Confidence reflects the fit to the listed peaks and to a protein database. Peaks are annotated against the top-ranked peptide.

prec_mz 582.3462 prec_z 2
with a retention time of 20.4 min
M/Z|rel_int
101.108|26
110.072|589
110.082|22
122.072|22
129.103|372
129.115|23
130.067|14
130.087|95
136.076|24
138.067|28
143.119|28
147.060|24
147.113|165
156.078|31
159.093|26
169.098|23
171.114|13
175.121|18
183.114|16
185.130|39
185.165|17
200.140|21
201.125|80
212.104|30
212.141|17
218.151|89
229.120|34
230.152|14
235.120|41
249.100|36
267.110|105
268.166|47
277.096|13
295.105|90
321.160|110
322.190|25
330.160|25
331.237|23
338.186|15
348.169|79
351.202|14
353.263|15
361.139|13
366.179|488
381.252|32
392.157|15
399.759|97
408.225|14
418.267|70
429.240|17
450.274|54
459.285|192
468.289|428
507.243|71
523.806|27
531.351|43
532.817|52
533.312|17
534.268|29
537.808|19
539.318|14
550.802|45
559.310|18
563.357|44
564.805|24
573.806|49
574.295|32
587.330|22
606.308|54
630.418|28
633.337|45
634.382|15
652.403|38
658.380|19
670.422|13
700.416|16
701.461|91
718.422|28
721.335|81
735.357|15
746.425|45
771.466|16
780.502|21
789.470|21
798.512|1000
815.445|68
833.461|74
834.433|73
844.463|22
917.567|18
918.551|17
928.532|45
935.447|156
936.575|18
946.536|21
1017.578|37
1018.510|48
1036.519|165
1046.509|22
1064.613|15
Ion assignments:
ion	m/z
y1 +K	147.113
y2 +A	218.151
y3 +L	331.237
y4 +S	418.267
y5 +L	531.351
y6 +V	630.418
y7 +A	701.461
y8 +P	798.512
y8++	399.759
y9++ +H	468.289
y10 +E	1064.613
y10++	532.817
b2 +VE	229.120
b3 +H	366.179
b5 +PA	534.268
b6 +V	633.337
b7 +L	746.425
b8 +S	833.461
b9 +L	946.536
b10 +A	1017.578
y1-H2O	129.103
y1-NH3	130.087
y2-H2O	200.140
y8-H2O	780.502
y9-H2O	917.567
y9-NH3	918.551
y9-H2O++	459.285
y10-H2O++	523.806
b3-H2O	348.169
b8-H2O	815.445
b8-H2O++	408.225
b9-H2O	928.532
a2	201.125
a3	338.186
AV-CO internal	143.119
PA internal	169.098
AV internal	171.114
LA internal	185.130
HP internal	235.120
EH-H2O internal	249.100
EH internal	267.110
PAV internal	268.166
PAVL internal	381.252
imm. K	101.108
imm. H	110.072
Interpretation: VEHPAVLSLAK
Estimated confidence: 0.99
Alternatives: n/a
Mods: none | Calculated mass: 1162.6710 Da | Bonds covered: 10 of 10 | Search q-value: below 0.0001 | Measured neutral mass: 1162.678 Da

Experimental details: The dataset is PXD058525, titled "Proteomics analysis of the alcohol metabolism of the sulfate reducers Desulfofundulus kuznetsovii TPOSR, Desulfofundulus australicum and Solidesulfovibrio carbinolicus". For digestion, trypsin was used. Spectra from Orbitrap Exploris 480, fragmentation method HCD.